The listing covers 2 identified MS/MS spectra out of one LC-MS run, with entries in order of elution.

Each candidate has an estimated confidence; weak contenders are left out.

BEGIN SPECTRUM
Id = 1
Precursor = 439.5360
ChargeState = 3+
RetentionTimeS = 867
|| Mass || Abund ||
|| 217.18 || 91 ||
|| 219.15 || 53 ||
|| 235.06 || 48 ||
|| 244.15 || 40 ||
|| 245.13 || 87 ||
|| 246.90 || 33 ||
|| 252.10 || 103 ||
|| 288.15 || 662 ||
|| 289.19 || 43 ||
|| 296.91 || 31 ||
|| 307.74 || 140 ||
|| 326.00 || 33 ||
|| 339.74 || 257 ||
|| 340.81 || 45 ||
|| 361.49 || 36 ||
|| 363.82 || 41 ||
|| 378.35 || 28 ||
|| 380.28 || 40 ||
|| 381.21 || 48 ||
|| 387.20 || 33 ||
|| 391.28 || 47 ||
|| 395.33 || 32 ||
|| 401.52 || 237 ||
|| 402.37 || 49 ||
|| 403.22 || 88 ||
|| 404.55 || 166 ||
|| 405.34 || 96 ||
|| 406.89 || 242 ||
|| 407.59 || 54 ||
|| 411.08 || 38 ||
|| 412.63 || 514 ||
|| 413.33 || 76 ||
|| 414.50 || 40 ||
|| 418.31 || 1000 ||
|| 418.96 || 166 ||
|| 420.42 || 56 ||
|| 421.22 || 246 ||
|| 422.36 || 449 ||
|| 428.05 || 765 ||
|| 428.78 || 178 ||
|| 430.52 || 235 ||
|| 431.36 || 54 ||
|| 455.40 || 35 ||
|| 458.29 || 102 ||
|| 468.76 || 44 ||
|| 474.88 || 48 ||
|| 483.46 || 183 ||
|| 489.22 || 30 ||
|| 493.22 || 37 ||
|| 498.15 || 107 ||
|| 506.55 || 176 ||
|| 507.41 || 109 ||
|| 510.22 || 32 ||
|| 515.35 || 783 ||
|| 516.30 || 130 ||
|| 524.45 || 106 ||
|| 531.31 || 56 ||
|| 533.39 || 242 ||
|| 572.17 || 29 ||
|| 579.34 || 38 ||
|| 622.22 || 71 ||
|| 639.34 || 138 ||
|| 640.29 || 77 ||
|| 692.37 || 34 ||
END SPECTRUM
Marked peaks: y(2) +LR = 288.15, y(3) +D = 403.22, y(4) +K = 531.31, y(5)++ +M[+15.9949] = 339.74, y(6)++ +E = 404.55, y(7)++ +E = 468.76, y(8)++ +E = 533.39, b(2) +NH = 252.10, b(3) +E = 381.21, b(4) +E = 510.22, b(5) +E = 639.34, b(8)++ +M[+15.9949]KD = 515.35
Best hit: NHEEEM[+15.9949]KDLR
Confidence: 98%
PTMs: oxidation on M6 | Cleavages seen: 7 of 9 | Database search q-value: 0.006 | Source protein: Keratin, type I cytoskeletal 10 (KRT10, P13645) | Order taken from the database: N1-H2, L9-R10

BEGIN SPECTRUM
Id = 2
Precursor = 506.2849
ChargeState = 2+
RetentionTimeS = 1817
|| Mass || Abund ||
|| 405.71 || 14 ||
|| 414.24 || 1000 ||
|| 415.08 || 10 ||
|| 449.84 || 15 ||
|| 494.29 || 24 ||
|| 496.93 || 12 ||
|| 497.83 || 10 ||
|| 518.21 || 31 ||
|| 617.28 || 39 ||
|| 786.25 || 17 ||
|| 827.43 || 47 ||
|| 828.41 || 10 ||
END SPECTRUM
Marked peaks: y(4) = 518.21, y(5) +V = 617.28, y(7) +PL = 827.43, y(7)++ = 414.24, b(5) = 494.29, y(7) isotope = 828.41
Best hit: LAPLVDNNR
Confidence: 90%
PTMs: none | Cleavages seen: 3 of 8 | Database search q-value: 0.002 | Order taken from the database: L1-A2, P3-L4, D6-R9

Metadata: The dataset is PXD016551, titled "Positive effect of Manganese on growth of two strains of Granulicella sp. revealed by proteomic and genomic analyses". Sample: Granulicella sp. The sample: strain: 5B5; genome: CP046444; material: cells (cytosolic protein extract); time: day 4 of growth; medium: PSYL5 medium. The digesting enzyme was trypsin. Instrument = LTQ Orbitrap Velos; fragmentation = CID. Low-resolution MS/MS; allow 0.5 m/z on fragment masses.